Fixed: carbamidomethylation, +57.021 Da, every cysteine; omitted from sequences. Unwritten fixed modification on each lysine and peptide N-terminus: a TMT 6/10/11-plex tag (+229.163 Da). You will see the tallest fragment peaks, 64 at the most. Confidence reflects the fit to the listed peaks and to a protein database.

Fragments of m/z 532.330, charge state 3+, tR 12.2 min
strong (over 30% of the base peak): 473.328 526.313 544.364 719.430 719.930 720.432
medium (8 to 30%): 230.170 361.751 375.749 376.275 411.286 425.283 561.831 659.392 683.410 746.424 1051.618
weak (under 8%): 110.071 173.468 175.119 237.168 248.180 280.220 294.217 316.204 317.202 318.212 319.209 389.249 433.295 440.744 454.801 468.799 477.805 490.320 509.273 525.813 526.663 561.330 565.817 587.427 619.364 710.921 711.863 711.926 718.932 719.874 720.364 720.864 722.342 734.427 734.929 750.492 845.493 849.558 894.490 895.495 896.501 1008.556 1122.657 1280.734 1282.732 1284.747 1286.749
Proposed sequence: KYVSDAPK
Confidence: very high, 99%
Modifications: only the fixed ones | Elemental formula: C65[13C]12H126N13[15N]3O19 | Calculated mass: 1593.9699 Da | Matched intensity: 46% | Bond coverage: 7 of 7 | Protein match: Large ribosomal subunit protein uL18 (HT_0063640, G0SEG2) | Position in protein: 257-264 | Precursor neutral mass: 1593.968 Da
Labelled peaks:
230.17 → intact tag
237.17 → y2^2
294.22 → b1^2
375.75 → b2^2
376.28 → y1
425.28 → b3^2
468.80 → b4^2
473.33 → y2
526.31 → b5^2
544.36 → y3
561.83 → b6^2
587.43 → b1
659.39 → y4
746.42 → y5
750.49 → b2
845.49 → y6
849.56 → b3
1008.56 → y7
1051.62 → b5
1122.66 → b6

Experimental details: The analysed material came from Thermochaetoides thermophila. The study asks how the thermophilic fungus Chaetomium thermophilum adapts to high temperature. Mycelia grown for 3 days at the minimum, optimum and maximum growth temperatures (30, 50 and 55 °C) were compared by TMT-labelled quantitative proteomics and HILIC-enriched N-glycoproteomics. Proteolysis: trypsin. Precursors were fragmented using HCD; instrument: Q Exactive Plus.